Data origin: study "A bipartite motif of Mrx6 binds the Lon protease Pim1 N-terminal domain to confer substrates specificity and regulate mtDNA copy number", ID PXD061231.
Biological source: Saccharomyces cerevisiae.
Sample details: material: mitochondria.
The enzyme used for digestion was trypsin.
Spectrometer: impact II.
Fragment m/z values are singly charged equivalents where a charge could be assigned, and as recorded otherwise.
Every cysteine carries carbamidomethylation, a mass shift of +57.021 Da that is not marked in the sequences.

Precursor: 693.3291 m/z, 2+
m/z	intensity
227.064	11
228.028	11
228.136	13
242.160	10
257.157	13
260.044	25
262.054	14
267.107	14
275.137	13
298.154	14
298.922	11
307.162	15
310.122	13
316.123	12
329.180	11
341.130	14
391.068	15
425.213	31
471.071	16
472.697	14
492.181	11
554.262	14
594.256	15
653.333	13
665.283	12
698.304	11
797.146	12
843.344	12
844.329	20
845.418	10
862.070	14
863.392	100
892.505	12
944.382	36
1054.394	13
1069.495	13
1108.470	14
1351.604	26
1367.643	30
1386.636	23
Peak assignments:
554.262	y4
843.344	y6 +CE
944.382	y7 +T
472.697	y7++
329.180	b3 +QSL
Candidate: QSLLTCEEFMK [90%]
Chemical formula: C59H96N14O20S2
Calculated mass: 1384.6367 Da
Precursor error: +5.0 ppm
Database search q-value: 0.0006
Protein: RHO GTPase-activating protein RGD1 (RGD1, P38339)
Organism: Saccharomyces cerevisiae
Observed mass: 1384.644 Da
Stretches of unproven order: Q1-L3, C6-E7, E8-K11